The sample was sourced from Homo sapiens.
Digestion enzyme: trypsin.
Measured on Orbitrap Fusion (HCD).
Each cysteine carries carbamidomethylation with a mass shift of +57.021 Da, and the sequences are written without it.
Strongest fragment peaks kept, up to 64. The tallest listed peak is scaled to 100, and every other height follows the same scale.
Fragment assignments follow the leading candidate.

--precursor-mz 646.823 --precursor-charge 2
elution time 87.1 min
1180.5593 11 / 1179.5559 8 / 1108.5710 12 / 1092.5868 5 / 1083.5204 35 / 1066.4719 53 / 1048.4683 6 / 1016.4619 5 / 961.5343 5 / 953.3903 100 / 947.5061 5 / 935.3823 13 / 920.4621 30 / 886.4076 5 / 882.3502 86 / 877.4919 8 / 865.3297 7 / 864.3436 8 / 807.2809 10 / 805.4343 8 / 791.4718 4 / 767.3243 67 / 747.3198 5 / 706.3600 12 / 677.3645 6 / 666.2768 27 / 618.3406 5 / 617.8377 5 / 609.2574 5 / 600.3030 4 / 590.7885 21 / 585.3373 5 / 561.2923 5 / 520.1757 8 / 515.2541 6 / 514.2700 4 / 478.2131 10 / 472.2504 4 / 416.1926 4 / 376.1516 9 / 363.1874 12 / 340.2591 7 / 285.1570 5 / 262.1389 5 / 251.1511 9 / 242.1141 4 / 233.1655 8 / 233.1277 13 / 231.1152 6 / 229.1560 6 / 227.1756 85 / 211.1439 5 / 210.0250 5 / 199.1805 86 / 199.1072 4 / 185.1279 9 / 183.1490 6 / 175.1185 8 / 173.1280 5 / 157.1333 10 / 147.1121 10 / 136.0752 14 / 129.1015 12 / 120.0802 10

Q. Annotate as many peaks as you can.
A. 129.10 y1-H2O, 147.11 y1, 157.13 internal IA-CO, 185.13 internal IA, 199.18 a2, 227.18 b2, 262.14 y2, 340.26 b3, 363.19 y3, 478.21 y4, 609.26 y5, 666.28 y6, 767.32 y7, 864.34 y8-H2O, 865.33 y8-NH3, 882.35 y8, 935.38 y9-H2O, 953.39 y9, 1048.47 y10-H2O, 1066.47 y10, 1179.56 y11

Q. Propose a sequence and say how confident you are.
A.
  ILIAN[+0.9840]TGMDTDK | 0.99

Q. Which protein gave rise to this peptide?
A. T-complex protein 1 subunit beta (CCT2, P78371), residues 237 to 248.

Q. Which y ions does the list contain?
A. y1, y2, y3, y4, y5, y6, y7, y8, y9, y10 and y11.

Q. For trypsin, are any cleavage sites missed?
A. Count: 0.